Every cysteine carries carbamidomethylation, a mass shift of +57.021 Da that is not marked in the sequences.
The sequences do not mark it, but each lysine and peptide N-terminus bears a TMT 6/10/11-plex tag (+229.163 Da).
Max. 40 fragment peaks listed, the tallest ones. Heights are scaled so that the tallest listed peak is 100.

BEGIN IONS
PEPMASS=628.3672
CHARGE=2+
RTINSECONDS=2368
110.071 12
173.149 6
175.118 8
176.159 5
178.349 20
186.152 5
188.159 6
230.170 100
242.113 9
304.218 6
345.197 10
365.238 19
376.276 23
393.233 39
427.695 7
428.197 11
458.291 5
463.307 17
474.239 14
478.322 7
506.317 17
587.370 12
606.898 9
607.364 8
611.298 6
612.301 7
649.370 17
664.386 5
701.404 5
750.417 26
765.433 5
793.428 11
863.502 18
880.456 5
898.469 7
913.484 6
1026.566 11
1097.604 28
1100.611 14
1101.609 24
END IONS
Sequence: YITGESK [confident, 99%]
Molecular formula: C51[13C]8H96N10[15N]2O17 | Precursor error: -2.1 ppm | Share of listed intensity explained: 56% | Cleavage: one end was not made by the enzyme
Ions assigned:
- 376.276: y1
- 463.307: y2
- 649.370: y4
- 750.417: y5
- 863.502: y6
- 393.233: b1
- 506.317: b2
- 607.364: b3
- 664.386: b4
- 793.428: b5
- 880.456: b6
- 365.238: a1
- 478.322: a2
- 765.433: a5
- 230.170: whole tag

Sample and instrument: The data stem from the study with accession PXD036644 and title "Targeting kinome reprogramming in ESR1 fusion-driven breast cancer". Organisms in this study: Homo sapiens and Mus musculus. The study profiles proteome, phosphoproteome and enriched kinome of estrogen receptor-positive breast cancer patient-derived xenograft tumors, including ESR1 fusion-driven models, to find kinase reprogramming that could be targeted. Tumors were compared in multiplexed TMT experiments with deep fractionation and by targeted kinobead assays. Sample conditions: material: patient-derived xenograft tumor; clinical group: ER-positive breast cancer; fraction: 04. Enzyme used for proteolysis: trypsin. Data were collected with HCD fragmentation on LTQ Orbitrap.